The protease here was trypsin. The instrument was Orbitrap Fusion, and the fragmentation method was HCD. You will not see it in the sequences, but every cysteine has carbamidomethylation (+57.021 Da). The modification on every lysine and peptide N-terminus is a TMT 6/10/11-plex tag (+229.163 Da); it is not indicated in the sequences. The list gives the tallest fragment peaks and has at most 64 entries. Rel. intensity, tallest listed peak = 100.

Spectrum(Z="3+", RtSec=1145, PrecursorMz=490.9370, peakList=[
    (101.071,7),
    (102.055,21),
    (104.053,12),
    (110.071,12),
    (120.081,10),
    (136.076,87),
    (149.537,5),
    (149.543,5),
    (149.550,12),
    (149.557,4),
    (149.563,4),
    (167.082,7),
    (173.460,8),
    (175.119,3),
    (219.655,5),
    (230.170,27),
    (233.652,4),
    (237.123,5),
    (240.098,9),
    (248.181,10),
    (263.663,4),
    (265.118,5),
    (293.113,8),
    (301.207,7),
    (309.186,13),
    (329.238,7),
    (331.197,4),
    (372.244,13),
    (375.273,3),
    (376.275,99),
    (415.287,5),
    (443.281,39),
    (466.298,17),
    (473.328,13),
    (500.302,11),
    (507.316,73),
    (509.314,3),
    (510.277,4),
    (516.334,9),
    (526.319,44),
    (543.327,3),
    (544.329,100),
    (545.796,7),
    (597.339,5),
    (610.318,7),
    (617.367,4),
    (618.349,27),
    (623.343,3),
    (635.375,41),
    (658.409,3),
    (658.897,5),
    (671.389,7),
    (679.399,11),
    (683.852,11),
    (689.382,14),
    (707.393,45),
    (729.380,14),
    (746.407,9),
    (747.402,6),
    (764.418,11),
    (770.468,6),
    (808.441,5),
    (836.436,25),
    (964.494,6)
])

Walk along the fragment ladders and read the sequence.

A neutral mass of 1469.789 Da follows from the precursor at m/z 490.9370 with charge 3+.

y ions read from the C-terminal end; the starting point is water plus a proton (19.018):
y1 376.275: +357.257 = K(+229.16)
y2 507.316: +131.041 = M
y3 635.375: +128.059 = Q
y4 764.418: +129.043 = E
End of the y ladder to MH+: 706.38 = a gap that this step does not resolve

b ions, from the N-terminus, starting at a proton (1.007):
b1 301.207: +300.200 = A with the terminal +229.16
b2 372.244: +71.037 = A
b3 443.281: +71.037 = A
b4 544.329: +101.048 = T
b5 707.393: +163.064 = Y
b6 836.436: +129.043 = E
b7 964.494: +128.058 = Q
Going from the last b ion to the whole peptide (MH+ minus water): 488.29 = perhaps K(+229.16) + M (order unknown)

It matches AAATYEQMK, which is 1469.795 Da by calculation.

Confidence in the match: very strong, 99%
Annotated peaks: 101.071 immonium Q; 102.055 immonium E; 104.053 immonium M; 136.076 immonium Y; 230.170 intact tag; 237.123 internal-TY-CO; 265.118 internal-TY; 293.113 internal-YE; 301.207 b1; 372.244 b2; 376.275 y1; 415.287 a3; 443.281 b3; 507.316 y2; 516.334 a4; 526.319 b4-H2O; 544.329 b4; 617.367 y3-H2O; 618.349 y3-NH3; 635.375 y3; 679.399 a5; 689.382 b5-H2O; 707.393 b5; 746.407 y4-H2O; 764.418 y4; 808.441 a6; 836.436 b6; 964.494 b7